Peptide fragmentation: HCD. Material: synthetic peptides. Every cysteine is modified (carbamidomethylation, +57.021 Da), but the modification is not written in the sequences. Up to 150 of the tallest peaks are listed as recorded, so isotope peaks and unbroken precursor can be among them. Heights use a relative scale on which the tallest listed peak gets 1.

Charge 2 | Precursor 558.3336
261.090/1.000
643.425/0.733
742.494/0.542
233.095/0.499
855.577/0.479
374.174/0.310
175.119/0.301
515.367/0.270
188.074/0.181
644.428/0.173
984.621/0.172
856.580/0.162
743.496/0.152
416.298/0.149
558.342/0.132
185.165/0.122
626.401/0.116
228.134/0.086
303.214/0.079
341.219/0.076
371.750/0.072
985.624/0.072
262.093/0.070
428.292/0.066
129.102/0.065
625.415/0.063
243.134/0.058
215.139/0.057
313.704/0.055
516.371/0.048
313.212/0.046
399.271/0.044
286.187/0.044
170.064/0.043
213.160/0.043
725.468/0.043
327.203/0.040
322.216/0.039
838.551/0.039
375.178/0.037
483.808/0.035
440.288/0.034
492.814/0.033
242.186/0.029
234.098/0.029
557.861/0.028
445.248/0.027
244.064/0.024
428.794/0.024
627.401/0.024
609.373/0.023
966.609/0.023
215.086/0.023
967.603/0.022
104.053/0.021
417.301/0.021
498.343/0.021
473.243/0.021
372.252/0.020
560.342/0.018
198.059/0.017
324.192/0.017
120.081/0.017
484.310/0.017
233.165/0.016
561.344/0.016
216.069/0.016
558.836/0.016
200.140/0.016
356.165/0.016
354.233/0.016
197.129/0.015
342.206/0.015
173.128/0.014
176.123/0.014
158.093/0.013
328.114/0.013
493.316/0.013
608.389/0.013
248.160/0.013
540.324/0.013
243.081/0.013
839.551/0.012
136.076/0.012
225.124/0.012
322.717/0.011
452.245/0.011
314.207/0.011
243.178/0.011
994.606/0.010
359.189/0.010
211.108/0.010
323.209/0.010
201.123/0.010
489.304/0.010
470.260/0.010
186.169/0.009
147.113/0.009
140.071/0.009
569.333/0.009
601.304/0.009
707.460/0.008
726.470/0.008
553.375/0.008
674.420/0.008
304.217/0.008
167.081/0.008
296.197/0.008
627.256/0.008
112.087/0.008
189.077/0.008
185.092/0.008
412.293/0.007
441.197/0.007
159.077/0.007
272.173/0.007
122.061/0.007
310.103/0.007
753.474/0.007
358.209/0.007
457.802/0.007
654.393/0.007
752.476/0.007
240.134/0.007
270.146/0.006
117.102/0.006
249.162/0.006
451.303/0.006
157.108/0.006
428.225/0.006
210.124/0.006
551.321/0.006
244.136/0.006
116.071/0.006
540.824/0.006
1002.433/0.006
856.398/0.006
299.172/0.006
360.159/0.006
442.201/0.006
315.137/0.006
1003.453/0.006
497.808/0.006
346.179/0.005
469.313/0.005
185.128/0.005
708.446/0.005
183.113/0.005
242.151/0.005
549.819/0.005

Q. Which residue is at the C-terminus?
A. Arginine, written R.

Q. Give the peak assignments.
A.
175.119 y1
303.214 y2
416.298 y3
515.367 y4
643.425 y5
322.216 y5 2+
742.494 y6
371.750 y6 2+
855.577 y7
428.292 y7 2+
984.621 y8
492.814 y8 2+
261.090 b2
374.174 b3
473.243 b4
601.304 b5
157.108 y1-H2O
158.093 y1-NH3
286.187 y2-NH3
399.271 y3-NH3
498.343 y4-NH3
626.401 y5-NH3
313.704 y5-NH3 2+
725.468 y6-NH3
838.551 y7-NH3
966.609 y8-H2O
483.808 y8-H2O 2+
243.081 b2-H2O
356.165 b3-H2O
233.095 a2
346.179 a3
445.248 a4
549.819 precursor-NH3 2+
185.165 int LV-CO
200.140 int VQ-CO
213.160 int LV
215.139 int EL-CO
225.124 int EL-H2O
228.134 int VQ
242.186 int LK
243.134 int EL
327.203 int VQV
341.219 int LVQ
440.288 int LVQV
469.313 int QVLK
470.260 int ELVQ
104.053 M immonium
112.087 R-NH3 immonium
176.123 y1 M+1
186.169 int LV-CO M+1
234.098 a2 M+1
244.136 int EL M+1
262.093 b2 M+1
304.217 y2 M+1
314.207 y5-NH3 2+ M+1
322.717 y5 2+ M+1
372.252 y6 2+ M+1
375.178 b3 M+1
417.301 y3 M+1
428.794 y7 2+ M+1
484.310 y8-H2O 2+ M+1
493.316 y8 2+ M+1
516.371 y4 M+1
627.401 y5-NH3 M+1
644.428 y5 M+1
726.470 y6-NH3 M+1
743.496 y6 M+1
839.551 y7-NH3 M+1
856.580 y7 M+1
985.624 y8 M+1

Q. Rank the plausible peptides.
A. MELVQVLKR - 99%

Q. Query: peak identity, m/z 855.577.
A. Ion: y7. m/z: 855.577. Corresponds to the last 7 residues (LVQVLKR), charge 1+.

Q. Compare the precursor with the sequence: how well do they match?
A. The calculated m/z equals 558.3339; accordingly, the error equals -0.5 ppm.

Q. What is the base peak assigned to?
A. m/z 261.090 = b2; the first 2 residues (ME), charge 1+.